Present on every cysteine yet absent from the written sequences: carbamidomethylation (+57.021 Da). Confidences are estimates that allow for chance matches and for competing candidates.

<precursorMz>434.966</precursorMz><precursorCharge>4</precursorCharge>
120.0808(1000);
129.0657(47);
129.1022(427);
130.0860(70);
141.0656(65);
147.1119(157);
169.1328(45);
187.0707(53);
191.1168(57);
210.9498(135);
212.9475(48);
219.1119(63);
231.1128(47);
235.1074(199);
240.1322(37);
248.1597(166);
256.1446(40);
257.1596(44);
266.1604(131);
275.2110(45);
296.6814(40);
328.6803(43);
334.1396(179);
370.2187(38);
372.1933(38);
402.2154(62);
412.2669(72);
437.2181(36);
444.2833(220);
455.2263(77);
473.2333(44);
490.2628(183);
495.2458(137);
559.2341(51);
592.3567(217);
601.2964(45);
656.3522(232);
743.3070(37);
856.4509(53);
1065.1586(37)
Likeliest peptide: KQN(+0.98)TQFADFPM(+15.99)HKK, 0.90 / KQ(+0.98)NTQFADFPM(+15.99)HKK, 0.05
Same sequence; the site is what is uncertain.
Modifications: deamidation on N3 and oxidation on M11 | Molecular formula: C77H117N21O23S | Cleavages seen: 10 of 13 | Order not fixed by the main ion series: K1-Q2, A7-D8, P10-M11
Ions assigned, taking the likeliest candidate:
- y(1) +K, 147.1119
- y(2) +K, 275.2110
- y(3) +H, 412.2669
- y(5) +PM(+15.99), 656.3522
- y(5)(2+), 328.6803
- y(6)(2+) +F, 402.2154
- y(8)(2+) +AD, 495.2458
- b(2) +KQ, 257.1596
- b(3) +N(+0.98), 372.1933
- b(4) +T, 473.2333
- b(5) +Q, 601.2964
- y(1)-H2O, 129.1022
- y(1)-NH3, 130.0860
- y(5)-CH4SO, 592.3567
- y(5)-CH4SO(2+), 296.6814
- y(6)-CH4SO(2+), 370.2187
- b(2)-NH3, 240.1322
- b(2)-H2O(2+), 120.0808
- b(4)-H2O, 455.2263
- int(AD), 187.0707
- int(FA-CO), 191.1168
- int(FA), 219.1119
- int(HK), 266.1604
- int(FAD), 334.1396

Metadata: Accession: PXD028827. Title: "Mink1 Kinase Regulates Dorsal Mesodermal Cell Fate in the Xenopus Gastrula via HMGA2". Taxonomy: Xenopus tropicalis. MS/MS acquired on LTQ Orbitrap Elite.